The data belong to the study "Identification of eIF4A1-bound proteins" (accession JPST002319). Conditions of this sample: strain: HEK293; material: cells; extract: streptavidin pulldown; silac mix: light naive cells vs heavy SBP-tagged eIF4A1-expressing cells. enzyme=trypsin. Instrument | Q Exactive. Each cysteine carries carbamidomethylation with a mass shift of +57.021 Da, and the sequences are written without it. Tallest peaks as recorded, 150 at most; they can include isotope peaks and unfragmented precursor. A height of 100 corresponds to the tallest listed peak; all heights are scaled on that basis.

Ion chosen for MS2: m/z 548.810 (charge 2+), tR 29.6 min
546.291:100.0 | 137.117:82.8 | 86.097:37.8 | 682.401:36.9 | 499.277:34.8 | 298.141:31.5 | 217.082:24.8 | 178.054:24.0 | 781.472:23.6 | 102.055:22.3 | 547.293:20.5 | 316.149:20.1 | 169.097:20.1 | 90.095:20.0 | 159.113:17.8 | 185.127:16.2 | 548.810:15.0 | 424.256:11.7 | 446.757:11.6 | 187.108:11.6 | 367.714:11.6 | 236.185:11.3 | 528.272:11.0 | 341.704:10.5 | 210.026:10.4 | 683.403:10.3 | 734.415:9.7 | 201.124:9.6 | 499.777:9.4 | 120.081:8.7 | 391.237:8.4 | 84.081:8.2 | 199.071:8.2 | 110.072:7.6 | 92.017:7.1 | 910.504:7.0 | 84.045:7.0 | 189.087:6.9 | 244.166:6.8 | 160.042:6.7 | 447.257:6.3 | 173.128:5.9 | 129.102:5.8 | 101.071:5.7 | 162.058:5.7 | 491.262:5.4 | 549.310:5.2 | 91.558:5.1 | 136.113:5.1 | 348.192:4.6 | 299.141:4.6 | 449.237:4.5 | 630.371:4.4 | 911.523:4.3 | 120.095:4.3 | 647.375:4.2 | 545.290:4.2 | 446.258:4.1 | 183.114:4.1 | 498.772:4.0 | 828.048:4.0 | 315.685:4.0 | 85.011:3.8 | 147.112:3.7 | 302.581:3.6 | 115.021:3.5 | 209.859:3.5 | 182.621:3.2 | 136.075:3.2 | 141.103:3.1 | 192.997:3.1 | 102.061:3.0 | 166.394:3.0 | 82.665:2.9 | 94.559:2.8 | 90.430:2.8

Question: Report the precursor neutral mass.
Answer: 1095.605 Da, which is the difference m/z − 1.00728 multiplied by 2.

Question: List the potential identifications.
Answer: VSEVK(+8)PTYR(+10), confident, 99%

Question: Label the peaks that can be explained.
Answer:
ion	m/z
imm(E-H2O)	84.045
imm(E)	102.055
imm(Y)	136.075
a2+	159.113
b2-H2O+	169.097
y1+	185.127
b2+	187.108
internal SE-CO	189.087
internal SE-H2O	199.071
internal SE	217.082
internal VK(+8)	236.185
b3-H2O+	298.141
b6-H2O++	315.685
b3+	316.149
y5++	341.704
y2+	348.192
y6++	391.237
y7-H2O++	446.757
y7-H2O++ M+1	447.257
y3+	449.237
y8++	499.277
y8++ M+1	499.777
y4-H2O+	528.272
y4+	546.291
y4+ M+1	547.293
prec++	548.810
prec++ M+1	549.310
b6-H2O+	630.371
y5+	682.401
y5+ M+1	683.403
y6+	781.472
y7+	910.504

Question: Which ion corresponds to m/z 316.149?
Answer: The peak at m/z 316.149 is b3+: the first 3 residues (VSE), charge 1+.

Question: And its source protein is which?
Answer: Transcriptional activator protein Pur-alpha (PURA, Q00577), residues 246 to 254.

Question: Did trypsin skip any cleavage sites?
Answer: There are none.